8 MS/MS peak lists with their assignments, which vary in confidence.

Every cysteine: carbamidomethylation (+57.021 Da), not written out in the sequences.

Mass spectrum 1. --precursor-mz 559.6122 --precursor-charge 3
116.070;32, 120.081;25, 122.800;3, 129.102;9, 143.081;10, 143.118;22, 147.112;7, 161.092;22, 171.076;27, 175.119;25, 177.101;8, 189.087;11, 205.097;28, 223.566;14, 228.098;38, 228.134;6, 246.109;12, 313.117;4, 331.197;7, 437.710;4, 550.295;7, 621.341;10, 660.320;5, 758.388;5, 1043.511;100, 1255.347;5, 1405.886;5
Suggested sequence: STGLGFAPGMHAFLDR, 0.90
Elemental formula: C75H113N21O21S
Calculated mass: 1675.8141 Da
Precursor error: +0.4 ppm
Bonds covered: 7 of 15
Assigned peaks: {"1043.511": "y9", "228.098": "b3-H2O", "205.097": "int(GF)", "171.076": "b2-H2O", "175.119": "y1", "120.081": "F immonium", "161.092": "a2", "246.109": "b3", "189.087": "b2", "621.341": "y5", "177.101": "int(GF-CO)", "550.295": "y4", "228.134": "int(GLG)", "758.388": "y6"}

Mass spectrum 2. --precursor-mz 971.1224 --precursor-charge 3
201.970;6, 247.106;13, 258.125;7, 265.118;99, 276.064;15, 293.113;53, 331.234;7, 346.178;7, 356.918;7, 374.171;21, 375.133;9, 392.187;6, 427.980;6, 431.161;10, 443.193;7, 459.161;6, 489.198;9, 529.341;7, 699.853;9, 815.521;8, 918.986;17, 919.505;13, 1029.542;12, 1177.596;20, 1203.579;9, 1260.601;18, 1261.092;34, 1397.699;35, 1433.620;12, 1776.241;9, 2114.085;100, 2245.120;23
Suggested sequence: EYVDCMGGYGVALVGHCNDRVVEAIK, 0.90
Elemental formula: C124H195N35O40S3
Calculated mass: 2910.3463 Da
Precursor error: -0.3 ppm
Bonds covered: 7 of 25
Assigned peaks: {"2114.085": "y20", "265.118": "a2", "293.113": "b2", "1397.699": "y12", "1261.092": "y23²⁺ M+1", "2245.120": "y21", "374.171": "b3-H2O", "1260.601": "y23²⁺", "918.986": "y17²⁺", "276.064": "int(DC)", "489.198": "b4-H2O", "375.133": "int(VDC)", "331.234": "y3", "392.187": "b3"}

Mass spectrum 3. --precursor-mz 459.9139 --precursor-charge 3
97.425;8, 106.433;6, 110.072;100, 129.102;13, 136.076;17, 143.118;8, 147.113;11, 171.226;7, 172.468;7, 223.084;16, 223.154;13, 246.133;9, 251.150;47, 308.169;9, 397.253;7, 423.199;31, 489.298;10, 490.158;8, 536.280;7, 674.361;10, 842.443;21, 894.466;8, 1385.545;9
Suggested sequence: DGLHLPANYHLK, 0.90
Elemental formula: C63H96N18O17
Calculated mass: 1376.7201 Da
Precursor error: -0.2 ppm
Bonds covered: 5 of 11
Assigned peaks: {"110.072": "H immonium", "251.150": "int(LH)", "423.199": "b4", "842.443": "y7", "136.076": "Y immonium", "223.154": "int(LH-CO)", "129.102": "y1-H2O", "147.113": "y1", "674.361": "y5", "308.169": "b6-H2O²⁺", "536.280": "b5", "397.253": "y3"}

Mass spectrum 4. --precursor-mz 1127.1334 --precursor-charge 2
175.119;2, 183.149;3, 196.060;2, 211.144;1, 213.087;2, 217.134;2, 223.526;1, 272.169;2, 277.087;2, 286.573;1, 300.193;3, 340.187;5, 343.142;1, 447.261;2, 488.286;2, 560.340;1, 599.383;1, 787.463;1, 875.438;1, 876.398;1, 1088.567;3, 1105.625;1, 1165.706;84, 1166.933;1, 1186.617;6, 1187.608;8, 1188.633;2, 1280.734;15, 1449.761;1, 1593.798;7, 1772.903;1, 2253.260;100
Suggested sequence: SVLFLNLADDPAIERIITPR, 0.90
Elemental formula: C102H169N27O30
Calculated mass: 2252.2529 Da
Precursor error: -0.3 ppm
Bonds covered: 9 of 19
Assigned peaks: {"2253.260": "precursor", "1165.706": "y10", "1280.734": "y11", "1088.567": "b10", "300.193": "b3", "175.119": "y1", "447.261": "b4", "213.087": "int(DP)", "488.286": "int(LFLN)", "272.169": "y2", "599.383": "y5", "787.463": "b7", "560.340": "b5", "1449.761": "y13-NH3"}

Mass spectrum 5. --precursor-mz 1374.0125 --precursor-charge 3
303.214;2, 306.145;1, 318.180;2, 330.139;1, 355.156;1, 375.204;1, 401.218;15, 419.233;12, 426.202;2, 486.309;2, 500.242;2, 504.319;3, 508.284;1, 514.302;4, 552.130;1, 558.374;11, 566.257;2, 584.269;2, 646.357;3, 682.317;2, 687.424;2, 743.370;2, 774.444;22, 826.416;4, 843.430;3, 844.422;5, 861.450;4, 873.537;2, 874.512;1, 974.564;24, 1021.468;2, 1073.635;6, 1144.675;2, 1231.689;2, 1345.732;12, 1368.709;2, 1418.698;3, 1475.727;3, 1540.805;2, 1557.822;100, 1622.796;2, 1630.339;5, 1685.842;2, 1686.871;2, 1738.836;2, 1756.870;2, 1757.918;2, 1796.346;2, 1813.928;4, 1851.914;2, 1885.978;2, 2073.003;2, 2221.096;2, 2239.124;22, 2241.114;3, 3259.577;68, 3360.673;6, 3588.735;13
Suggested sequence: IFGTINNTPVDLTFSCTPAGEAGAQPDNSAVTVSEGVVRK, 0.90
Elemental formula: C177H283N49O62S
Calculated mass: 4119.0219 Da
Precursor error: -1.5 ppm
Bonds covered: 19 of 39
Assigned peaks: {"1557.822": "y15", "3259.577": "y32", "974.564": "y9", "774.444": "y7", "2239.124": "y23", "401.218": "b4-H2O", "3588.735": "y35", "419.233": "b4", "1345.732": "y13", "558.374": "y5", "3360.673": "y33", "1073.635": "y10", "844.422": "b8-NH3", "861.450": "b8", "1813.928": "y18", "514.302": "b5-H2O", "843.430": "y16²⁺", "646.357": "b6", "1231.689": "y12", "303.214": "y2", "426.202": "int(PAGEA)", "318.180": "b3", "743.370": "b7-NH3", "2221.096": "y23-H2O", "1540.805": "y15-NH3", "1368.709": "b13-H2O", "687.424": "y6", "1144.675": "y11", "584.269": "int(PDNSAV)", "306.145": "int(FGT)", "330.139": "int(NNT)"}

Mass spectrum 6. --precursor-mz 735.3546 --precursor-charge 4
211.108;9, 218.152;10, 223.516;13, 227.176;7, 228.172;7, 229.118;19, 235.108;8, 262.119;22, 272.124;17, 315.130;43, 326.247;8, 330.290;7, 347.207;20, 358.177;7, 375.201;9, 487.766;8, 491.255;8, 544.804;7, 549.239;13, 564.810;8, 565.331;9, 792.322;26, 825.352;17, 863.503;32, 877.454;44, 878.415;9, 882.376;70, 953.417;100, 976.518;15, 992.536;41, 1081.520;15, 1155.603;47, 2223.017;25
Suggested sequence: EVFGGLLSSFFKDTDDVKAGFEEMNR, 0.90
Elemental formula: C131H196N32O43S
Calculated mass: 2937.3855 Da
Precursor error: +1.3 ppm
Bonds covered: 7 of 25
Assigned peaks: {"953.417": "y8", "882.376": "y7", "2223.017": "y19", "262.119": "int(FGG)", "229.118": "b2", "825.352": "y6", "1081.520": "y9", "549.239": "y4", "211.108": "b2-H2O", "375.201": "int(FGGL)", "358.177": "b3-H2O"}

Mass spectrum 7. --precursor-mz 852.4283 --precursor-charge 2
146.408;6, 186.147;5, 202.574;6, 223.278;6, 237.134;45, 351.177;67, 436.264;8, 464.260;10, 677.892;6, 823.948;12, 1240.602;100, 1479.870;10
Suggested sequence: VHNIPQSSEFDFRK, 0.60
Assigned peaks: {"1240.602": "y10", "351.177": "b3", "237.134": "b2", "464.260": "b4", "436.264": "a4"}

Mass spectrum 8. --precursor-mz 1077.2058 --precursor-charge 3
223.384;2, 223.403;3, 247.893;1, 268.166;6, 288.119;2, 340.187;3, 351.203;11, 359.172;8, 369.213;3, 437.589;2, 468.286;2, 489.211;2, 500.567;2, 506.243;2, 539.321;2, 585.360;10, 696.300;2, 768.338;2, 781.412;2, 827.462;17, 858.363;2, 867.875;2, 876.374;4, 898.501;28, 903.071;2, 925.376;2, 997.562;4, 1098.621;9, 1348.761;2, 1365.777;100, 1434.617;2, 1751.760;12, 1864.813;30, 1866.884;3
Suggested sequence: NPFFCCVISHTATSEIPGLTVAGANPELVK, 0.90
Elemental formula: C143H225N37O44S2
Calculated mass: 3228.5948 Da
Precursor error: +0.3 ppm
Bonds covered: 12 of 29
Assigned peaks: {"1365.777": "y14", "1864.813": "b16", "898.501": "y9", "827.462": "y8", "1751.760": "b15", "585.360": "y5", "1098.621": "y11", "359.172": "b3", "268.166": "int(IPG)", "997.562": "y10", "876.374": "b15²⁺", "369.213": "int(PGLT)", "340.187": "int(EIP)", "1434.617": "b12", "1348.761": "y14-NH3", "539.321": "int(PGLTVA)", "925.376": "b7", "489.211": "b4-NH3", "768.338": "b13²⁺", "506.243": "b4", "867.875": "b15-NH3²⁺"}

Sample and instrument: Sample source (organism): Nitrososphaera viennensis EN76. Protein cleavage by trypsin. MS instrument: Q Exactive Plus. Charge deconvolution was applied to those fragments whose charge was readable.